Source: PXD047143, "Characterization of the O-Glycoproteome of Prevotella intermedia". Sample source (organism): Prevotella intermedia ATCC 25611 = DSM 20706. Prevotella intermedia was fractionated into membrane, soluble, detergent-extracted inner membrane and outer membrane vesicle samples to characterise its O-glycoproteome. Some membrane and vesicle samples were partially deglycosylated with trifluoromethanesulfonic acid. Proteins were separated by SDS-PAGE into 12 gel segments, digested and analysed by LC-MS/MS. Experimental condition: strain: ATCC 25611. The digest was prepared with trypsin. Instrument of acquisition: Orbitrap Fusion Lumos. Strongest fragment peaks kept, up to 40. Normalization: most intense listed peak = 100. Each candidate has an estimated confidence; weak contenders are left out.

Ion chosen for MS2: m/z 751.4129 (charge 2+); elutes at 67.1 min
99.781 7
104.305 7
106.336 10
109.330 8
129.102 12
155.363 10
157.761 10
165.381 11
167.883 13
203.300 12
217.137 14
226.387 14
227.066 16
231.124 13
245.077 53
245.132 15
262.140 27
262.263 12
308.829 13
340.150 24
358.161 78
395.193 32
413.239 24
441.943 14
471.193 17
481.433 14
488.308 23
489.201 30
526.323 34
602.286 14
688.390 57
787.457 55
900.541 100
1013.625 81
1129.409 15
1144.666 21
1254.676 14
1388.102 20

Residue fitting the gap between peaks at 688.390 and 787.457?
Gap 99.067: valine (V), residue mass 99.068.

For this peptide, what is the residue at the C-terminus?
The residue is lysine (K).

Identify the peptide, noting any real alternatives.
EDLMILVAELIDK
ID confidence: 99%

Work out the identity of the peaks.
262.140 [y2], 488.308 [y4], 688.390 [y6], 787.457 [y7], 900.541 [y8], 1013.625 [y9], 1144.666 [y10], 245.077 [b2], 358.161 [b3], 489.201 [b4], 602.286 [b5], 129.102 [y1-H2O], 227.066 [b2-H2O], 340.150 [b3-H2O], 471.193 [b4-H2O], 217.137 [int(LM-CO)], 245.132 [int(LM)], 413.239 [int(LVAE)]

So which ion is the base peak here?
m/z 900.541 corresponds to y8, i.e. the last 8 residues (LVAELIDK), charge 1+.